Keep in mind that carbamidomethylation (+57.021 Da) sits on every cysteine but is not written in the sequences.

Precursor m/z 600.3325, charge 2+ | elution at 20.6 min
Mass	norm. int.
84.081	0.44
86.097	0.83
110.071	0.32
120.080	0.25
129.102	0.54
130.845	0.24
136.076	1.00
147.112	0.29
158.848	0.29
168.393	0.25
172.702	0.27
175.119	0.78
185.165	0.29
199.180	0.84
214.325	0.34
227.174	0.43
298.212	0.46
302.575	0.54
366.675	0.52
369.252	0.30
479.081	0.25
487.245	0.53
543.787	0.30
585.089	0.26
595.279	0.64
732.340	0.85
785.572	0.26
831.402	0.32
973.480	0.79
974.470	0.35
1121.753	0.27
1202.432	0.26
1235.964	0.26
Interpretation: ILAAVHGEAYR 99%
Modifications: none
Elemental formula: C54H86N16O15
Calculated monoisotopic mass: 1198.6459 Da
Precursor mass error: +3.8 ppm
Explained intensity: 61%
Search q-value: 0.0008
Protein's organism: Aspergillus brasiliensis
Measured neutral mass: 1198.650 Da
Peak annotations: 136.076 imm(Y) | 732.340 y6 | 199.180 a2 | 86.097 imm(L/I) | 973.480 y9 | 175.119 y1 | 595.279 y5 | 487.245 y9^2 | 366.675 y6^2 | 298.212 b3 | 227.174 b2 | 831.402 y7 | 110.071 imm(H) | 369.252 b4 | 543.787 y10^2

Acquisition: Sample origin: Aspergillus brasiliensis CBS 101740. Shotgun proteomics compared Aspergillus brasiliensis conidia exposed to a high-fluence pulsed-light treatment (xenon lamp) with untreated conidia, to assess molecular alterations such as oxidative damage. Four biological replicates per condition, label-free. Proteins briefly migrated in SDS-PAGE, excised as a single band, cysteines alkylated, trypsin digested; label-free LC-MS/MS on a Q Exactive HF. Conditions of this sample: strain: CBS 101740; material: conidia; treatment: pulsed light; dose: 1.24 J/cm2. The sample was digested using trypsin. Instrument used: Q Exactive HF.